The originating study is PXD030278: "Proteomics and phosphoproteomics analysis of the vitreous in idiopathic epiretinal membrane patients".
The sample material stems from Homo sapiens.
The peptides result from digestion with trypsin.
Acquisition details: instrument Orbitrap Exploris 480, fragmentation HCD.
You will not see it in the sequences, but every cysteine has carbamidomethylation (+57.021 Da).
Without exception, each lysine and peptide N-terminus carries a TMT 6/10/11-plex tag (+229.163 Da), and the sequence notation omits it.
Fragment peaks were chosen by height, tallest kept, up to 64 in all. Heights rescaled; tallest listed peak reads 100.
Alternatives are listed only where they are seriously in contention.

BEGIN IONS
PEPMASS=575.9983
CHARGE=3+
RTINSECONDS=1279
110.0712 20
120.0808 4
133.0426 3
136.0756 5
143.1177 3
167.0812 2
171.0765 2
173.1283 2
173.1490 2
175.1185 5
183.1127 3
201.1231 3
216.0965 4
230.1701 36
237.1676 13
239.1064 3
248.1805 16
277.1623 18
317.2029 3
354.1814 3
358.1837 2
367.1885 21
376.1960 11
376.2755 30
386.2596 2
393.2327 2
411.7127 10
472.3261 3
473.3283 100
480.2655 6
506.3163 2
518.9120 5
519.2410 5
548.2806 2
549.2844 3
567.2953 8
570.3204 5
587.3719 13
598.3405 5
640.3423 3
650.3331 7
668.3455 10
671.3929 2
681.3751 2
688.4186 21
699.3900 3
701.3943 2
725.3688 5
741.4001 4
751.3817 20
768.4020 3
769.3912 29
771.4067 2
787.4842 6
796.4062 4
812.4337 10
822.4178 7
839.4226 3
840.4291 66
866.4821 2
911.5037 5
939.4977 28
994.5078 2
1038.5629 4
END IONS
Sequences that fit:
* SYSTTAVVTNPK 99%
Mods: only the fixed ones
Molecular formula: C71[13C]8H130N16[15N]2O24
Error: +0.9 ppm
Backbone bonds with an ion: 11 of 11
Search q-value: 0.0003
Protein match: Transthyretin (TTR, P02766)
Position in protein: 135-146
Organism: Homo sapiens
Neutral mass: 1724.973 Da
Cleavage: one end was not made by the enzyme
Residues whose order the peaks leave open: none
Fragment matches: {"473.3283": "y2", "840.4291": "b6", "230.1701": "cleaved tag", "376.2755": "y1", "769.3912": "b5", "939.4977": "b7", "688.4186": "y4", "751.3817": "b5-H2O", "587.3719": "y3", "237.1676": "y2^2+", "812.4337": "a6", "668.3455": "b4", "567.2953": "b3", "822.4178": "b6-H2O", "650.3331": "b4-H2O", "787.4842": "y5", "480.2655": "b2", "136.0756": "imm. Y", "570.3204": "precursor-NH3^3+", "911.5037": "a7", "216.0965": "TN internal", "1038.5629": "b8", "741.4001": "a5", "183.1127": "VT-H2O internal", "317.2029": "b1", "201.1231": "VT internal", "549.2844": "b3-H2O", "671.3929": "y4-NH3", "173.1283": "VT-CO internal"}